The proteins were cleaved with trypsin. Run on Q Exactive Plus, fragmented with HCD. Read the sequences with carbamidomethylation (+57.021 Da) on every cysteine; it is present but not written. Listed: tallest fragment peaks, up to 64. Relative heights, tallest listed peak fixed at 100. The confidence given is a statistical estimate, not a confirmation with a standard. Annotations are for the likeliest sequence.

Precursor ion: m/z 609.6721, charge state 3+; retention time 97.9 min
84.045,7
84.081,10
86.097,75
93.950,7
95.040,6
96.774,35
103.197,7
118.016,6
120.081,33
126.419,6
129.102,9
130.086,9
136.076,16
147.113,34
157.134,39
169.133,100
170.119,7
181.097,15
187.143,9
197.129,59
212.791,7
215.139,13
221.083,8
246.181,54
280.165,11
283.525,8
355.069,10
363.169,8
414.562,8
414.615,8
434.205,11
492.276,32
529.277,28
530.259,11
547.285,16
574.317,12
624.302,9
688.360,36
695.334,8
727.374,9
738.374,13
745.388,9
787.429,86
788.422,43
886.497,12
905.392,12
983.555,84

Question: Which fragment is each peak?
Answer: [(147.113, "y1 +K"), (246.181, "y2 +V"), (574.317, "y5 +NVD"), (688.360, "y6 +N"), (787.429, "y7 +V"), (886.497, "y8 +V"), (983.555, "y9 +P"), (492.276, "y9^2"), (215.139, "b2 +IT"), (547.285, "b5 +FNA"), (745.388, "b7 +PT"), (129.102, "y1-H2O"), (130.086, "y1-NH3"), (197.129, "b2-H2O"), (529.277, "b5-H2O"), (530.259, "b5-NH3"), (727.374, "b7-H2O"), (187.143, "a2"), (434.205, "internal TFNA"), (84.081, "K-NH3 immonium"), (86.097, "L/I immonium"), (120.081, "F immonium")]

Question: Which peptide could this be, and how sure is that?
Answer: ITFNAPTVPVVNNVDVK
Confidence in the match: 99%

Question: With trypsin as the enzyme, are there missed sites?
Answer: No missed cleavages.

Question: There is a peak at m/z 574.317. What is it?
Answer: That peak, m/z 574.317, is y5: the last 5 residues (NVDVK), charge 1+.

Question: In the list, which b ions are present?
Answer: b2, b5 and b7.